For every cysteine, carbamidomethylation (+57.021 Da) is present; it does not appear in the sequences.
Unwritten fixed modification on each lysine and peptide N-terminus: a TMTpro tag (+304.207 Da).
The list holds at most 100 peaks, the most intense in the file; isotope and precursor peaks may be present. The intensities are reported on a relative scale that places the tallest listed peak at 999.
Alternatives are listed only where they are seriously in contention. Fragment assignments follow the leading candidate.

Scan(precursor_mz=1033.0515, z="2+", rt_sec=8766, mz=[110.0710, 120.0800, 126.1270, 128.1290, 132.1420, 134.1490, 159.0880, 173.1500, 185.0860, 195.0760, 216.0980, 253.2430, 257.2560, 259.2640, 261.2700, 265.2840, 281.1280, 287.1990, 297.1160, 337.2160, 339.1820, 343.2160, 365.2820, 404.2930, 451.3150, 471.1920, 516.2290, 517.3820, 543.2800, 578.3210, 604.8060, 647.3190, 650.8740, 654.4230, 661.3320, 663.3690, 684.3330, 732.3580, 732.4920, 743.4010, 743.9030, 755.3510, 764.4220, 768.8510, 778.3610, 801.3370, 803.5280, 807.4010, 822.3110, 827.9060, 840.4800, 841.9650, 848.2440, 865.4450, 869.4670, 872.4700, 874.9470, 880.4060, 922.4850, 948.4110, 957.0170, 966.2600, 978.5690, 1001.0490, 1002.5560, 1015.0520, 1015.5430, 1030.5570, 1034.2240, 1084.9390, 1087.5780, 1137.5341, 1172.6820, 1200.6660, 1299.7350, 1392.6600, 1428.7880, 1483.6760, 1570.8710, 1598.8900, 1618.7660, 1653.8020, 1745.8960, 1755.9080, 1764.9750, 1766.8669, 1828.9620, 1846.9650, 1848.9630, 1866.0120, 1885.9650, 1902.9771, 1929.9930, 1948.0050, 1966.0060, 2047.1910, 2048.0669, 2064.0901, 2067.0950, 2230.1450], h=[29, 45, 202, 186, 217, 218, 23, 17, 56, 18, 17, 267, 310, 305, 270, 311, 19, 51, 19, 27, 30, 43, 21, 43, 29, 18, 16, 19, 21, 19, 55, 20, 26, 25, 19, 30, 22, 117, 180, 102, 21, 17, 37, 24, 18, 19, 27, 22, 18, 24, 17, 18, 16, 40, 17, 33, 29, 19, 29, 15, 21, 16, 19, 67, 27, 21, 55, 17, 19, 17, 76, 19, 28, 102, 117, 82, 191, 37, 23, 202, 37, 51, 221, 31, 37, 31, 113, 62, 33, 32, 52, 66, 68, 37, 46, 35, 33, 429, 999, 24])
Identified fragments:
110.0710 immonium H
120.0800 immonium F
126.1270 reporter ion
128.1290 reporter ion
132.1420 reporter ion
134.1490 reporter ion
654.4230 b3+
743.4010 b11++
743.9030 b11++ 13C
865.4450 y8+
1001.0490 prec-CH4SO++
1030.5570 b6+
1087.5780 b7+
1200.6660 b8+
1299.7350 b9+
1428.7880 b10+
1598.8900 b12+
1745.8960 b13+
1828.9620 b14-H2O+
1846.9650 b14+
1929.9930 b15-H2O+
1948.0050 b15+
Leading candidate: VIHDNFGIVEGLM(+15.99)TTV, confident
Error: -0.1 ppm
Explained intensity: 31%
Bonds covered: 11 of 15
Observed mass: 2064.088 Da
Order not fixed by the main ion series: V1-H3, D4-F6

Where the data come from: Taxon: Cricetulus griseus. The sample: run type: fraction series; strain: CHO-K1 GS; material: cells; extract: tryptic peptides, high pH reversed-phase fraction; fraction: fraction 3. Proteolysis was carried out with trypsin. Tandem mass spectra were obtained on timsTOF Pro.